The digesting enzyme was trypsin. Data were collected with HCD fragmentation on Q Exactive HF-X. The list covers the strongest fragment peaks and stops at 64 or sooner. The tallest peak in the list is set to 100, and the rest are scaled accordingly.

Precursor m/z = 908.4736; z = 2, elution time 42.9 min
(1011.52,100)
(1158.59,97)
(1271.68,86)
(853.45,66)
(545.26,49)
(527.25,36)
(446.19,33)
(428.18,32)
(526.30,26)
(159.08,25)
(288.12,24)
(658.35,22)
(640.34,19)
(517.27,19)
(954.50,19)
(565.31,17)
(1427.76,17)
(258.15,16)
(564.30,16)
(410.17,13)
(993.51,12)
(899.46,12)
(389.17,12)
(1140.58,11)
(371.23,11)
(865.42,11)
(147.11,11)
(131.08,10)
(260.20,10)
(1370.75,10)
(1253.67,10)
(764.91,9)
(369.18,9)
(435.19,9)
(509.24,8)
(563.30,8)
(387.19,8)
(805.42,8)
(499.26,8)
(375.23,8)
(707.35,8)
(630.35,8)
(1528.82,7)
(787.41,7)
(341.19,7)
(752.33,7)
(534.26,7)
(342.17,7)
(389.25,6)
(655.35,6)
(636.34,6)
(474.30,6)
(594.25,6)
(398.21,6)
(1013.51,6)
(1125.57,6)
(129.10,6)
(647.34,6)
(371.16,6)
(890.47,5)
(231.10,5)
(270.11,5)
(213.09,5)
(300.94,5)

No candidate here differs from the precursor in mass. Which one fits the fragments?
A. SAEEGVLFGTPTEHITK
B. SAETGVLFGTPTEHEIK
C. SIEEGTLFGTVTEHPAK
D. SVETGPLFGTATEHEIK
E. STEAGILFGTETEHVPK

SAETGVLFGTPTEHEIK (B).

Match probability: 0.99
Marked peaks: 147.11 [y1], 260.20 [y2], 389.25 [y3], 526.30 [y4], 655.35 [y5], 853.45 [y7], 954.50 [y8], 1011.52 [y9], 1158.59 [y10], 1271.68 [y11], 636.34 [y11²⁺], 1370.75 [y12], 1427.76 [y13], 1528.82 [y14], 764.91 [y14²⁺], 159.08 [b2], 288.12 [b3], 389.17 [b4], 446.19 [b5], 545.26 [b6], 658.35 [b7], 805.42 [b8], 129.10 [y1-H2O], 371.23 [y3-H2O], 993.51 [y9-H2O], 1140.58 [y10-H2O], 1253.67 [y11-H2O], 270.11 [b3-H2O], 371.16 [b4-H2O], 428.18 [b5-H2O], 527.25 [b6-H2O], 640.34 [b7-H2O], 787.41 [b8-H2O], 131.08 [a2], 517.27 [a6], 630.35 [a7], 213.09 [int(ET-H2O)], 231.10 [int(ET)], 258.15 [int(TGV)], 387.19 [int(ETGV)], 509.24 [int(EHEI)], 707.35 [int(PTEHEI)]